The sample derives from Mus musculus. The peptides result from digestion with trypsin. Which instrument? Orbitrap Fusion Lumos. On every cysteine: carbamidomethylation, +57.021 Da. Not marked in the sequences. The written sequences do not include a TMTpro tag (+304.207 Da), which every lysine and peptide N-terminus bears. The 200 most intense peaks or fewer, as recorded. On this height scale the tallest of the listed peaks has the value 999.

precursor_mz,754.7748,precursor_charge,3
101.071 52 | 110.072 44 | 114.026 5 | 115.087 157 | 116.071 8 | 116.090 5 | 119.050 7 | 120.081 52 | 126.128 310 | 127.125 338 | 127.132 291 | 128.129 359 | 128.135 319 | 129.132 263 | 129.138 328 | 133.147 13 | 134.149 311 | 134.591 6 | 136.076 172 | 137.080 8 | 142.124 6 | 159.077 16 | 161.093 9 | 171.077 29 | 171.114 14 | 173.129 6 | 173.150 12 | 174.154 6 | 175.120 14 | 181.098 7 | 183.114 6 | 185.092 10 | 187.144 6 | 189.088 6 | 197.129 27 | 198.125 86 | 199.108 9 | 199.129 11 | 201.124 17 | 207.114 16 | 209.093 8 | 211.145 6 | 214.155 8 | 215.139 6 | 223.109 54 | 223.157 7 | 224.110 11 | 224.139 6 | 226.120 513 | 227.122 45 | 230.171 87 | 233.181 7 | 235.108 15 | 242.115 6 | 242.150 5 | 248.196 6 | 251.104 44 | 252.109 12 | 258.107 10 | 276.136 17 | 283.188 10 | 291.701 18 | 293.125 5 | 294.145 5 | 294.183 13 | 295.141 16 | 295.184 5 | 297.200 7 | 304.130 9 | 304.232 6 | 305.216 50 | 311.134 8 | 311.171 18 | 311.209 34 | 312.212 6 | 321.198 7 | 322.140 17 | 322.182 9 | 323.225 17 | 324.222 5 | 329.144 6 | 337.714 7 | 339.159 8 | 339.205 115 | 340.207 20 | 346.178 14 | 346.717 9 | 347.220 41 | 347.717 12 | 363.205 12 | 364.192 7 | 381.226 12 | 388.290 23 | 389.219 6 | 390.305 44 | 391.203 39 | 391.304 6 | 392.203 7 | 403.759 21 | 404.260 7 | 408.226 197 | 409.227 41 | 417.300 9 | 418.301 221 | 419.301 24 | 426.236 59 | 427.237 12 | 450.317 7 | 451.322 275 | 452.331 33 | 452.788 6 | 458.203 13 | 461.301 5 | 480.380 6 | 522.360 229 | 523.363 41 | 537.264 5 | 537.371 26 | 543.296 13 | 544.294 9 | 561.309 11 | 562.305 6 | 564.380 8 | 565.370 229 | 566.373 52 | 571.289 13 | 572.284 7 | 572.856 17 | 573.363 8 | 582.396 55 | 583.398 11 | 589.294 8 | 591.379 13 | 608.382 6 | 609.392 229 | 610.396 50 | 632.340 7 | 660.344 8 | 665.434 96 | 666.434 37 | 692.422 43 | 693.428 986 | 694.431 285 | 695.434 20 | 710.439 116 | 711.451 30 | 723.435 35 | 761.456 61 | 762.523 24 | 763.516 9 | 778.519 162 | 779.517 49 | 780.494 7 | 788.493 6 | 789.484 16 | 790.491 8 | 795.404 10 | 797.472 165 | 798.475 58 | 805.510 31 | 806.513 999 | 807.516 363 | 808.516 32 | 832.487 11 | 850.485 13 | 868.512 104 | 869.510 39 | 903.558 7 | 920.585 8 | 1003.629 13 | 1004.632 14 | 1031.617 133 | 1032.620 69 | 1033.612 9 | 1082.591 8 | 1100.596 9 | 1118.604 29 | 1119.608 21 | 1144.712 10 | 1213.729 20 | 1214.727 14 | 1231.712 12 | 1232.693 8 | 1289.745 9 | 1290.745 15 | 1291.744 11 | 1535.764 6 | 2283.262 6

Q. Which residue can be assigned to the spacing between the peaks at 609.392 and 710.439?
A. The match is threonine (T): gap 101.047, residue mass 101.048.

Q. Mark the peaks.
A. 101.071 is Imm-Q; 120.081 is Imm-F; 126.128 is reporter ion; 127.125 is reporter ion; 127.132 is reporter ion; 128.129 is reporter ion; 128.135 is reporter ion; 129.132 is reporter ion; 129.138 is reporter ion; 133.147 is reporter ion; 134.149 is reporter ion; 136.076 is Imm-Y; 137.080 is Imm-Y iso1; 159.077 is internal-AS; 161.093 is internal-ST-CO; 171.077 is internal-ST-H2O; 173.129 is internal-IS-CO; 183.114 is internal-IS-H2O; 189.088 is internal-ST; 198.125 is internal-PQ-CO; 199.129 is internal-PQ-CO iso1; 201.124 is internal-IS; 207.114 is internal-YA-CO; 211.145 is internal-IP; 214.155 is internal-QI-CO; 223.109 is internal-SY-CO; 226.120 is internal-PQ; 227.122 is internal-PQ iso1; 235.108 is internal-YA; 242.150 is internal-QI; 251.104 is internal-SY; 252.109 is internal-SY iso1; 276.136 is internal-FQ; 304.130 is internal-SYA-H2O; 305.216 is tag ion; 322.140 is internal-SYA; 339.205 is internal-QIP; 340.207 is internal-QIP iso1; 346.717 is y4-H2O 2+; 389.219 is internal-FQI; 390.305 is a1; 418.301 is b1; 419.301 is b1 iso1; 426.236 is internal-PQIS; 427.237 is internal-PQIS iso1; 451.322 is y1; 522.360 is y2; 523.363 is y2 iso1; 537.371 is a2; 565.370 is b2; 566.373 is b2 iso1; 591.379 is y3-H2O; 609.392 is y3; 610.396 is y3 iso1; 665.434 is a3; 666.434 is a3 iso1; 692.422 is y4-H2O; 693.428 is b3; 694.431 is b3 iso1; 695.434 is b3 iso2; 710.439 is y4; 778.519 is a4; 779.517 is a4 iso1; 789.484 is b4-NH3; 790.491 is b4-NH3 iso1; 797.472 is y5; 798.475 is y5 iso1; 806.513 is b4; 807.516 is b4 iso1; 808.516 is b4 iso2; 868.512 is y6; 869.510 is y6 iso1; 903.558 is b5; 1003.629 is a6; 1004.632 is a6 iso1; 1031.617 is b6; 1032.620 is b6 iso1; 1100.596 is y8-H2O; 1118.604 is y8; 1119.608 is y8 iso1; 1144.712 is b7; 1213.729 is b8-H2O; 1214.727 is b8-H2O iso1

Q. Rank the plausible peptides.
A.
  LFQIPQISYASTSAK	high

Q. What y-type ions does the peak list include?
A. y1, y2, y3, y4, y5, y6 and y8.

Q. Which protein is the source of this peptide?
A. Metabotropic glutamate receptor 2 (Grm2, Q14BI2), residues 157 to 171; it is shared, with other genes numbering 1.

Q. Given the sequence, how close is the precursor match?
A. The m/z should be 754.7712 in theory, so the error is +4.8 ppm.

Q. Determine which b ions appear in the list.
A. b1, b2, b3, b4, b5, b6 and b7.